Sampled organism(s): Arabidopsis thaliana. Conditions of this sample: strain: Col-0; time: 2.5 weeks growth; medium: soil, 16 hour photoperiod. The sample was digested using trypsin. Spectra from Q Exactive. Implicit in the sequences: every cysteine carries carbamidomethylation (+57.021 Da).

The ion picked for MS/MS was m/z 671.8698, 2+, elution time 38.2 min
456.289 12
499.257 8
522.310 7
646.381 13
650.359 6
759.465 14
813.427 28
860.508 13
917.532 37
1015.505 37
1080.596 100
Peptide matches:
1. YVYGTILDSIAK 90%
Modified residues: none | Monoisotopic mass: 1341.7180 Da | Mass error: +5.2 ppm | Explained intensity: 64% | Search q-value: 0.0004 | Measured neutral mass: 1341.725 Da | Residues whose order the peaks leave open: Y1-V2, L7-K12
Ions assigned:
- y6, 646.381
- y7, 759.465
- y8, 860.508
- y9, 917.532
- y10, 1080.596